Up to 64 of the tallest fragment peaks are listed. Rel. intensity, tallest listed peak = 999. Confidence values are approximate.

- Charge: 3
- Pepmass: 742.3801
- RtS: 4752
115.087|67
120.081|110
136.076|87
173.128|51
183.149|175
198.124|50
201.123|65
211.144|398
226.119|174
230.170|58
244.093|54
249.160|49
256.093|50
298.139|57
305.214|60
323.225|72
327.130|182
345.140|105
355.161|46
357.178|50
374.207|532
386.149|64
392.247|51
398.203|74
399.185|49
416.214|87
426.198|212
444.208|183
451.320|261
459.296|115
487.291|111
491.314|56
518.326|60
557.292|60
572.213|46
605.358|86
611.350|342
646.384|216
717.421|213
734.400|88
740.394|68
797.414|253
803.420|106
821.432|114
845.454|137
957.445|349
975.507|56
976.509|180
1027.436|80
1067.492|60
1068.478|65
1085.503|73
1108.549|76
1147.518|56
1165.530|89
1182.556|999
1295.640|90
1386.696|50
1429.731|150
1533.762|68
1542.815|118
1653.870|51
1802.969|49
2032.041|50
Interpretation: AGDTVIPLYIPQC(cam)GEC(cam)K(tmtpro) (confidence 0.99)
Chemical formula: C91[13C]7H158N22[15N]2O30S2
Stretches of unproven order: A1-D3, P7-Y9
Fragment annotation: 136.076 imm Y, 173.128 internal-TV-28, 183.149 internal-IP-28, 198.124 internal-PQ-28, 201.123 internal-TV, 211.144 internal-IP, 226.119 internal-PQ, 244.093 b3, 305.214 tag ion, 327.130 b4-18, 345.140 b4, 374.207 internal-PLY, 386.149 internal-PQC(cam), 416.214 a5, 426.198 b5-18, 444.208 b5, 451.320 y1, 487.291 internal-IPLY, 557.292 b6, 572.213 internal-PQC(cam)GE, 611.350 y2, 740.394 y3, 797.414 y4, 957.445 y5, 1067.492 y6-18, 1068.478 y6-17, 1085.503 y6, 1165.530 y7-17, 1182.556 y7, 1295.640 y8

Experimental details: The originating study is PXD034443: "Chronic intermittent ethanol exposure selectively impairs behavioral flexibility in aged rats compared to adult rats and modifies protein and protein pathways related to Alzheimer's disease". The biological material was derived from Rattus norvegicus. Hippocampus homogenized in 8 M urea/HEPES by sonication, reduced with TCEP, alkylated with iodoacetamide, trypsin digested; TMTpro labelled, fractionated, phosphopeptides enriched for phospho runs; analysed on Q Exactive HF. Experimental condition: material: hippocampus; time: young adult (8 weeks old at start); tmt mix: ethanol gavage and water gavage rats; fraction: 22. Enzymatic digestion was performed using trypsin. MS/MS acquired on Q Exactive HF.